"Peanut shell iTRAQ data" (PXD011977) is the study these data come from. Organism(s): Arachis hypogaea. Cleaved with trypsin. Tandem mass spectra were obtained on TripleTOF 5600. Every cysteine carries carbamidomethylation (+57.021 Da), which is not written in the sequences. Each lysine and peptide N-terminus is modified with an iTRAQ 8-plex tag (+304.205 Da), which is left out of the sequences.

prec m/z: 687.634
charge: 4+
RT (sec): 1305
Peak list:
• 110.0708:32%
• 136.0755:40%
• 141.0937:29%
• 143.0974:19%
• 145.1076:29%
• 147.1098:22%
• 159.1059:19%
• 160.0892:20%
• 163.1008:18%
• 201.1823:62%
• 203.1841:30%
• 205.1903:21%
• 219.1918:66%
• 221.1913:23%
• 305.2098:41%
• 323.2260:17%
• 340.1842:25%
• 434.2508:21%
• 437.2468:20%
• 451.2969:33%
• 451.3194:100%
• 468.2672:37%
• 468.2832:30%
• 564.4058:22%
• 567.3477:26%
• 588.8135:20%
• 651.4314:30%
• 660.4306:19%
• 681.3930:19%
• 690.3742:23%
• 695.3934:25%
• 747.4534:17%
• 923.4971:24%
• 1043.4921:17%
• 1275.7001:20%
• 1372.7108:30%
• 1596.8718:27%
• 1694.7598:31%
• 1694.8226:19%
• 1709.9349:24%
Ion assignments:
451.3194: y1+ +K
1275.7001: y8+
468.2832: b1+ +Y
567.3477: b2+ +V
695.3934: b3+ +Q
923.4971: b5+ +NN
136.0755: Y immonium
Sequence: YVQNNPPELIPEEDRVVK
ID confidence: fairly confident, 90%
Chemical formula: C109[13C]14H199N31[15N]2O37
Intensity explained: 23%
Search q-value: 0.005
Protein: Acetylornithine deacetylase (Ahy_B05g079769, A0A444ZAW8)
Residues: 29-46
Observed mass: 2746.507 Da